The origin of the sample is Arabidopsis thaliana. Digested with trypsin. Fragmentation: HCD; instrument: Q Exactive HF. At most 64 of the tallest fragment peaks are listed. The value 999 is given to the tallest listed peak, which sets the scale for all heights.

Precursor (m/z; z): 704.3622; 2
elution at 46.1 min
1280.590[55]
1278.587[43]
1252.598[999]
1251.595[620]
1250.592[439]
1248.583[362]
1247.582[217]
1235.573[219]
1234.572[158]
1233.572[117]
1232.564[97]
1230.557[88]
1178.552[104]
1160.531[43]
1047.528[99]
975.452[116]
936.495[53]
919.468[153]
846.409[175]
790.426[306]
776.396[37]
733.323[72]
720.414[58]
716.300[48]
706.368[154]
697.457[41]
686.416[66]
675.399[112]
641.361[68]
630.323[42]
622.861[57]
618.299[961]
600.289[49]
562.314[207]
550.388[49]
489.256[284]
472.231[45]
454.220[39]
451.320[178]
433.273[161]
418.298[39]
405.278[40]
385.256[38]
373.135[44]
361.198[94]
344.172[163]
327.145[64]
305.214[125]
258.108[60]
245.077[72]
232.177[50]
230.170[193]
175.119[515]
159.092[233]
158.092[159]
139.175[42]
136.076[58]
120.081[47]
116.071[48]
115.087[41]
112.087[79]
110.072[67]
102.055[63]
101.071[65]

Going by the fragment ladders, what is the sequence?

With a charge of 2+, the precursor at m/z 704.3622 amounts to 1406.710 Da as a neutral molecule.

y ions in order from the C-terminus, measured from water plus a proton (19.018):
y1 175.119: +156.101 = R
y2 361.198: +186.079 = W
y3 489.256: +128.058 = Q
y4 618.299: +129.043 = E
y5 733.323: +115.024 = D
y6 846.409: +113.086 = L/I
y7 975.452: +129.043 = E
Spacing between the final y ion and MH+: 432.27 = Q with the terminal +304.21

With a proton (1.007) as the starting point, the b ladder from the N-terminus reads:
b1 433.273: +432.266 = Q with the terminal +304.21
b2 562.314: +129.041 = E
b3 675.399: +113.085 = L/I
b4 790.426: +115.027 = D
b5 919.468: +129.042 = E
b6 1047.528: +128.060 = Q
MH+ less water exceeds the last b ion by 342.18, corresponding to tentatively R + W, order unknown

With a calculated mass of 1406.711 Da, [TMTpro]-QEIDEQWR is the matched peptide. The masses do not tell L from I, so that choice is not read from the ladders.

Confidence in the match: secure, 99%
Peak annotations:
175.119  y1
361.198  y2
489.256  y3
618.299  y4
733.323  y5
846.409  y6
975.452  y7
433.273  b1
562.314  b2
675.399  b3
790.426  b4
919.468  b5
1047.528  b6
158.092  y1-NH3
344.172  y2-NH3
472.231  y3-NH3
600.289  y4-H2O
716.300  y5-NH3
405.278  a1
245.077  int. DE
258.108  int. EQ
373.135  int. DEQ
101.071  immonium Q
102.055  immonium E
112.087  immonium R-NH3
159.092  immonium W
305.214  intact tag